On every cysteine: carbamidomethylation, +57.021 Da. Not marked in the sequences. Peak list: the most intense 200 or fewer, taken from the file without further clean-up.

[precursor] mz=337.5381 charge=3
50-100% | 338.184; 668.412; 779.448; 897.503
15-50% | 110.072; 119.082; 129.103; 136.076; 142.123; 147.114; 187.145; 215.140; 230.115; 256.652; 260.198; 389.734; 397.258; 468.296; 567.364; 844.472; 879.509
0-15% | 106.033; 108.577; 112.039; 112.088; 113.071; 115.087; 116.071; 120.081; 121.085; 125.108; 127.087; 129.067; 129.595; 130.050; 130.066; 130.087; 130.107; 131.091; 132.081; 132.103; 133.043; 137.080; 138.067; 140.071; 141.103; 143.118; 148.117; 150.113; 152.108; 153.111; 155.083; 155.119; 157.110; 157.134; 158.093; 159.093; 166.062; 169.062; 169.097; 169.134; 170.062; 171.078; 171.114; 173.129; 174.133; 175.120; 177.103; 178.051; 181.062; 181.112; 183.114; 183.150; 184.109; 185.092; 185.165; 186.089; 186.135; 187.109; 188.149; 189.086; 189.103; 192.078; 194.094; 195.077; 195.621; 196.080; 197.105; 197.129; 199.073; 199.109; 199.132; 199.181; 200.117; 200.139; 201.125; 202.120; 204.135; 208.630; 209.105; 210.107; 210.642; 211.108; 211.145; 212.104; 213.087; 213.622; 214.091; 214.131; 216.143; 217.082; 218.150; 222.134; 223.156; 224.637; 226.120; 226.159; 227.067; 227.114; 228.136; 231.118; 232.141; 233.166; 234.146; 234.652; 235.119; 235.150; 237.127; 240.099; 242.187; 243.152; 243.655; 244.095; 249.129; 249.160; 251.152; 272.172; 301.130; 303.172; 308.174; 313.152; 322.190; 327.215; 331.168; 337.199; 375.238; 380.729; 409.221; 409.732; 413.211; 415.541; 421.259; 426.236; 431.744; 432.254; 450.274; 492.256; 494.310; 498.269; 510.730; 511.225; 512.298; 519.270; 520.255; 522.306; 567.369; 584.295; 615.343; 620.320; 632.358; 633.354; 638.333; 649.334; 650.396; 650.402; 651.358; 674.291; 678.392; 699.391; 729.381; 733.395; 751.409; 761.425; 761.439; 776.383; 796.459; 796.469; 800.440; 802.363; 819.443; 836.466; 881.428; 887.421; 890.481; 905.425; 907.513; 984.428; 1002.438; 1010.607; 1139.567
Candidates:
  LTQTVAHLK: 0.99
Modified residues: none | Molecular formula: C45H79N13O13 | Monoisotopic mass: 1009.5920 Da | Precursor error: +0.4 ppm | Intensity explained: 49% | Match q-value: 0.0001 | Neutral mass: 1009.592 Da
Identified fragments: {"147.114": "y1", "260.198": "y2", "397.258": "y3", "199.132": "y3++", "468.296": "y4", "234.652": "y4++", "567.364": "y5", "668.412": "y6", "796.469": "y7", "215.140": "b2", "751.409": "b7", "129.103": "y1-H2O", "130.087": "y1-NH3", "242.187": "y2-H2O", "650.396": "y6-H2O", "779.448": "y7-NH3", "389.734": "y7-H2O++", "879.509": "y8-H2O", "197.129": "b2-H2O", "426.236": "b4-H2O", "187.145": "a2", "1010.607": "p", "143.118": "int. VA-CO", "171.114": "int. VA", "173.129": "int. TV-CO", "183.114": "int. TV-H2O", "201.125": "int. TV", "202.120": "int. TQ-CO", "209.105": "int. AH", "212.104": "int. TQ-H2O", "223.156": "int. HL-CO", "230.115": "int. TQ", "251.152": "int. HL", "308.174": "int. VAH", "322.190": "int. AHL", "409.221": "int. TVAH", "421.259": "int. VAHL", "110.072": "immonium H", "131.091": "y1-NH3 iso1", "148.117": "y1 iso1", "174.133": "int. TV-CO iso1", "188.149": "a2 iso1", "210.107": "int. AH iso1", "216.143": "b2 iso1", "231.118": "int. TQ iso1"}

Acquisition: Sample source (organism): Homo sapiens. Protein digestion was performed with trypsin. Tandem mass spectra were obtained on Orbitrap Exploris 480. Processing: isotope clusters collapsed and converted to charge 1; other peaks left as measured.